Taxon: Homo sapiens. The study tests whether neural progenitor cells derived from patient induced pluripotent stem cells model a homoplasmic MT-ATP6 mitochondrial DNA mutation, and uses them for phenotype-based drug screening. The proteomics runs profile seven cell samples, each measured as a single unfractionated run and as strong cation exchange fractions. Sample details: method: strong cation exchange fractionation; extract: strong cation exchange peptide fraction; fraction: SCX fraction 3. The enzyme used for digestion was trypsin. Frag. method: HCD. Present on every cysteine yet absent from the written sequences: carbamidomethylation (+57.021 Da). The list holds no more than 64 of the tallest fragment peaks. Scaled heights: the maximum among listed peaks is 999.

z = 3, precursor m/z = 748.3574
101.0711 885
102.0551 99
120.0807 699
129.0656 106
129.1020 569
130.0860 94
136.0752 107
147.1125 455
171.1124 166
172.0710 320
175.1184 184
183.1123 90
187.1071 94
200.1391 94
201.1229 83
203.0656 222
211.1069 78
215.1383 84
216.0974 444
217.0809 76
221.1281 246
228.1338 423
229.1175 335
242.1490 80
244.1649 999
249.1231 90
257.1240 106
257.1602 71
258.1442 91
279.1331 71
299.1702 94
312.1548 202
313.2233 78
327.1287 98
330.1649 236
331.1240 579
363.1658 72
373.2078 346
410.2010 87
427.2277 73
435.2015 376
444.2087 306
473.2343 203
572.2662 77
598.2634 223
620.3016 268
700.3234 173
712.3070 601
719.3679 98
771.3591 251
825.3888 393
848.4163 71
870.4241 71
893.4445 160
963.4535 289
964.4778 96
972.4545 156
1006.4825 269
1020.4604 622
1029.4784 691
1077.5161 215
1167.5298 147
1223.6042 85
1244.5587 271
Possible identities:
1. SDQLQQAVQSQGFINYCQK selected as M+1 - 0.90
Modifications: only the fixed ones | Bonds covered: 15 of 18 | Precursor neutral mass: 2242.050 Da (M+1 peak) | Order not shown by the fragments: S1-D2, S10-Q11, C17-Q18
Fragment ions: 101.0711 (immonium Q); 120.0807 (immonium F); 129.1020 (y1-H2O); 130.0860 (y1-NH3); 136.0752 (immonium Y); 147.1125 (y1); 203.0656 (b2); 257.1602 (y2-H2O); 258.1442 (y2-NH3); 299.1702 (internal QAV); 331.1240 (b3); 427.2277 (internal QQAV); 435.2015 (y3); 444.2087 (b4); 572.2662 (b5); 598.2634 (y4); 700.3234 (b6); 712.3070 (y5); 771.3591 (b7); 825.3888 (y6); 870.4241 (b8); 972.4545 (y7); 1029.4784 (y8); 1244.5587 (y10)